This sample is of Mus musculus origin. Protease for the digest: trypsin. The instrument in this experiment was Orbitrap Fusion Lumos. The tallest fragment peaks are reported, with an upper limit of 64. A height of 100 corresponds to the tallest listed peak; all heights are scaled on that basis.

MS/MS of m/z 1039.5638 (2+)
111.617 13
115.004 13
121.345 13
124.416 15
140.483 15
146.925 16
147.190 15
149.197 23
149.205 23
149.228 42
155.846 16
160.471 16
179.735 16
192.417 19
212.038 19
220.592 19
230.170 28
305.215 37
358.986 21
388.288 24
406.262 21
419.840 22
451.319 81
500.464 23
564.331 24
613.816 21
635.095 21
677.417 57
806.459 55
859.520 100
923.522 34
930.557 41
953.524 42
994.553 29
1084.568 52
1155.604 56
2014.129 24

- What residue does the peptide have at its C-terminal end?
  The residue is lysine (K).

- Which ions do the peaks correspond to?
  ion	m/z
y5-CH4SO	859.520
y1	451.319
b4	677.417
b8	1155.604
b5	806.459
b7	1084.568
b6	953.524
y6-CH4SO	930.557
tag ion	305.215
y5	923.522
y6	994.553
b3	564.331
b1	406.262

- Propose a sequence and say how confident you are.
  [+304.2071]-TGTLEFMAPEM[+15.9949]VK[+304.2071]
Chance of being right: 99%

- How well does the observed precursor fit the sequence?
  That is an error of +2.2 ppm, since the calculated m/z is 1039.5615.

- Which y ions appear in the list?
  y1, y5 and y6.

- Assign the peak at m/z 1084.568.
  The peak at m/z 1084.568 comes from b7, that is, the first 7 residues (TGTLEFM), charge 1+.

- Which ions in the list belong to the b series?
  b1, b3, b4, b5, b6, b7 and b8.